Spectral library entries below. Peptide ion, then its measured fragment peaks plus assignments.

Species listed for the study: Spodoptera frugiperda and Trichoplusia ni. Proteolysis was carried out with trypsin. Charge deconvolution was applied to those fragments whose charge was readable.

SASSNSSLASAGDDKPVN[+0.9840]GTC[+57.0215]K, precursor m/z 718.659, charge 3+
129.066 6 internal AG
129.102 30 y1-H2O
131.082 100 a2
147.076 9 internal SS-CO
147.113 10 y1
157.061 11 internal SS-H2O
159.076 73 b2
173.128 7 internal SL-CO
175.071 10 internal SS
175.119 9
201.087 6
201.123 7 internal SL
202.082 16 internal SN
228.098 12 b3-H2O
246.109 13 b3
270.145 9
271.104 14 internal SSN-H2O
289.112 10 internal SSN
307.143 17 y2
315.130 7 b4-H2O
358.136 5
465.213 31 y4
580.238 18 y5
603.328 13
720.338 8
758.350 9 y7-H2O
776.359 62 y7
904.456 15 y8
956.433 6
1019.482 17 y9
1191.532 32 y11
1262.567 25 y12
1349.600 48 y13
1402.628 12 y14-H2O
1420.634 56 y14
1533.723 16 y15
1620.753 15 y16
1707.785 14 y17
1821.824 8 y18
1995.888 7 y20
How sure: secure